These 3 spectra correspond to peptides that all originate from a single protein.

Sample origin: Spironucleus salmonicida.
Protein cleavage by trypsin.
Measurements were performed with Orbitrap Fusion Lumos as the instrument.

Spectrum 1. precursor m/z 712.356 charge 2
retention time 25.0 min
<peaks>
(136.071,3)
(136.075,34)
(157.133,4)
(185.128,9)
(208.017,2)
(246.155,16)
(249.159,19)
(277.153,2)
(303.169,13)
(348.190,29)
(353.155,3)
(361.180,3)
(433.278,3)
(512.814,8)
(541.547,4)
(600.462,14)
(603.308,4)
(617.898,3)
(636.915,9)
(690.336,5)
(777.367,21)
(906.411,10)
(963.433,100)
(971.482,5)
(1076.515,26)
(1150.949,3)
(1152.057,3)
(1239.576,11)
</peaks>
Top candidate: LAYIGESSLEDAR
Probability correct: 0.99
Also possible: none found
Assigned peaks:
246.155: y2
361.180: y3
603.308: y5
690.336: y6
777.367: y7
906.411: y8
963.433: y9
1076.515: y10
1239.576: y11
185.128: b2
348.190: b3
157.133: a2
249.159: int. YI-CO
277.153: int. YI
136.075: immonium Y

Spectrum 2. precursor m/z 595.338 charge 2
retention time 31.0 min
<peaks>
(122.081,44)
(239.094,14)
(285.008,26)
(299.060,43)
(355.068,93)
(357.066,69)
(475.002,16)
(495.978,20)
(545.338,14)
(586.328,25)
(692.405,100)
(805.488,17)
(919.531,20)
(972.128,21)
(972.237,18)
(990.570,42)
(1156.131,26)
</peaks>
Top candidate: QAANIFAIVSR
Probability correct: 0.99
Also possible: none found
Assigned peaks:
545.338: y5
692.405: y6
805.488: y7
919.531: y8
990.570: y9
586.328: prec-H2O++

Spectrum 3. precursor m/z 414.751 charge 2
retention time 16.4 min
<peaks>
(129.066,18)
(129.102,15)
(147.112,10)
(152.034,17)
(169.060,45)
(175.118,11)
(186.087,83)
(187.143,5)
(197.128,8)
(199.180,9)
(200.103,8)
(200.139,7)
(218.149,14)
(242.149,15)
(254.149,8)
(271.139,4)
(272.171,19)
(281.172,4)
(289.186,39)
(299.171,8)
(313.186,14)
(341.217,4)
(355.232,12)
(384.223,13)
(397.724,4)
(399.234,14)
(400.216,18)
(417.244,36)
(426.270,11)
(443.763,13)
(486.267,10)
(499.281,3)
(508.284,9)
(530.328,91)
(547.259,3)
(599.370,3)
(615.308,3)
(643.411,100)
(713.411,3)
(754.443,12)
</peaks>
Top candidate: GQIIQAAK
Probability correct: 0.99
Also possible: none found
Assigned peaks:
147.112: y1
218.149: y2
289.186: y3
417.244: y4
530.328: y5
643.411: y6
186.087: b2
299.171: b3
129.102: y1-H2O
200.139: y2-H2O
399.234: y4-H2O
400.216: y4-NH3
754.443: y7-NH3
169.060: b2-NH3
200.103: int. QA
242.149: int. QI
271.139: int. QAA
313.186: int. IQA
355.232: int. QII
384.223: int. IQAA
426.270: int. IIQA

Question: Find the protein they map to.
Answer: Intraflagellar transport protein 172 (SS50377_13884, V6LNU0).